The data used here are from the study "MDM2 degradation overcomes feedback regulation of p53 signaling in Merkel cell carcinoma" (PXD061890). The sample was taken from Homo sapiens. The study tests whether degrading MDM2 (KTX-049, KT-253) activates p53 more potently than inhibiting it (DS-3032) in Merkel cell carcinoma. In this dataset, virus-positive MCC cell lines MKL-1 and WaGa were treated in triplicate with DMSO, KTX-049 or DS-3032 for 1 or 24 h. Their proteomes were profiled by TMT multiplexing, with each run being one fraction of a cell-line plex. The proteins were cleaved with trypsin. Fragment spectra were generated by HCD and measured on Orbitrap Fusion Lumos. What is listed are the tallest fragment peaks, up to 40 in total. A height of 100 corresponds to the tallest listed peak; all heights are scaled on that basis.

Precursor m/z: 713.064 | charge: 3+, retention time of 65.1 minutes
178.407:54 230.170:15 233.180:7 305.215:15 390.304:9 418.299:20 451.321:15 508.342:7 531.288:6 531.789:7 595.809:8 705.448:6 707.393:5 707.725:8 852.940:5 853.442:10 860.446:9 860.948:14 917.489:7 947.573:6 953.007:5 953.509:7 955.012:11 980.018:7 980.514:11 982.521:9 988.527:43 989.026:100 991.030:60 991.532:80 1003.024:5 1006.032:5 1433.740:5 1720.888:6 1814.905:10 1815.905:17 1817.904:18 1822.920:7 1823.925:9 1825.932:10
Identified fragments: 451.321 -> y1+, 508.342 -> y2+, 595.809 -> y7++, 860.446 -> y12++, 418.299 -> b1+, 705.448 -> b4+, 947.573 -> b6+, 390.304 -> a1+, 707.393 -> precursor-NH3+++, 305.215 -> cleaved tag, 707.725 -> precursor-NH3+++ M+1, 860.948 -> y12++ M+1
Matches:
#1 [TMTpro]-ISSLLEEQFQQGK[TMTpro] with a sodium ion in place of a proton (+21.982 Da) (unlocalised)	40%
Measured neutral mass: 2136.170 Da